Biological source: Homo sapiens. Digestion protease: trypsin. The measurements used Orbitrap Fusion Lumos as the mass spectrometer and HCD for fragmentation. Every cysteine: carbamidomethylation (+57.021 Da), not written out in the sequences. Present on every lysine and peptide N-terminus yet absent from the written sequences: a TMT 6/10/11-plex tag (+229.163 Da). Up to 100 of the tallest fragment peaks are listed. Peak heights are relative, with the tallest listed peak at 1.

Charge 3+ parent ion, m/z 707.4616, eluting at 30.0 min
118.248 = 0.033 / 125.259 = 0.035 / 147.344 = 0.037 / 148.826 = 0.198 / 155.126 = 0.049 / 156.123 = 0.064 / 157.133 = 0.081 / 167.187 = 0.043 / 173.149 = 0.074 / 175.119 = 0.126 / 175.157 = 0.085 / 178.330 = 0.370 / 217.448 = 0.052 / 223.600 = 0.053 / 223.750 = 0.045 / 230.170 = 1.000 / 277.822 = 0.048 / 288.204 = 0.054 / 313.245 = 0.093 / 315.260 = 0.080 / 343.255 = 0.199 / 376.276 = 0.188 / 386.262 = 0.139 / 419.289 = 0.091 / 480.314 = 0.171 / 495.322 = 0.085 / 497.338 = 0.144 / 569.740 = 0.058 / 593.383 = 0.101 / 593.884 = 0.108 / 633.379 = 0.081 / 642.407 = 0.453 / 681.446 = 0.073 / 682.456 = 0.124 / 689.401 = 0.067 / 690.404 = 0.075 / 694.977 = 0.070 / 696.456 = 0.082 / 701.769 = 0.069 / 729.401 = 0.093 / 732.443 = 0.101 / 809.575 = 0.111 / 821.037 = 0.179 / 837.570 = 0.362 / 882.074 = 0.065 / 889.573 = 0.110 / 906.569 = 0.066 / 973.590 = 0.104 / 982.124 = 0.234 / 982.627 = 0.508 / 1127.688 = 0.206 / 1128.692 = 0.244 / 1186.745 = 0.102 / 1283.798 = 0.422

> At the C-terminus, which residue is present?
Lysine, K.

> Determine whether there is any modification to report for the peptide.
No modifications to list.

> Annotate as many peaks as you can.
230.170	whole tag
642.407	y7++
1283.798	y7
837.570	b3
343.255	b1
376.276	y1
821.037	y8++
480.314	b2
809.575	a3
889.573	y9++
593.884	y6++
1186.745	y6
593.383	y9+++
732.443	y4
419.289	b3++
633.379	y3
315.260	a1
694.977	b6++

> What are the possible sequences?
  LHKPPKVQEK (confidence 99%)